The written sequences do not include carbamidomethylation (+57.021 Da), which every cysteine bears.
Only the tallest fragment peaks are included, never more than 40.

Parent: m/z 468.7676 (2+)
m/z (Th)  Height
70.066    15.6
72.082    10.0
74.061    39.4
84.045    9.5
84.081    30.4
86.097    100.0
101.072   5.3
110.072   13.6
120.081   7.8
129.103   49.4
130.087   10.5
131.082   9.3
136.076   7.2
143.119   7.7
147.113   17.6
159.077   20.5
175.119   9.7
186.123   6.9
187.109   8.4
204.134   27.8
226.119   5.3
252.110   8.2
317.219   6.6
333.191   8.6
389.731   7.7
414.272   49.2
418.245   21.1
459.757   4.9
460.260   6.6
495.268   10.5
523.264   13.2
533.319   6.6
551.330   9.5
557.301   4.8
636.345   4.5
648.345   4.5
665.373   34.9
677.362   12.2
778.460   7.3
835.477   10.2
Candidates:
* TGINHPLGK, probability 99%
Calculated monoisotopic mass: 935.5189 Da | Precursor error: +1.9 ppm | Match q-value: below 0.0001 | Measured neutral mass: 935.521 Da
Peak annotations:
70.066  immonium P
74.061  a(1)
84.081  immonium K-NH3
86.097  immonium L/I
110.072  immonium H
129.103  y(1)-H2O
130.087  y(1)-NH3
131.082  a(2)
147.113  y(1)
159.077  b(2)
186.123  y(2)-H2O
187.109  y(2)-NH3
204.134  y(2)
252.110  internal NH
317.219  y(3)
333.191  y(6)++
389.731  y(7)++
414.272  y(4)
418.245  y(8)++
459.757  parent-H2O++
495.268  a(5)
523.264  b(5)
551.330  y(5)
648.345  y(6)-NH3
665.373  y(6)
778.460  y(7)
835.477  y(8)

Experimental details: Organism of origin: Burkholderia sp. H5.7(2011). The sample: strain: SRS-46; genome: SAMN08567954; material: cells; treatment: untreated (no uranium); dose: 0 µM uranium; time: 1 day; medium: 4 M medium with 0.04% yeast extract. Cleavage enzyme: trypsin. Tandem mass spectra were obtained on Q Exactive.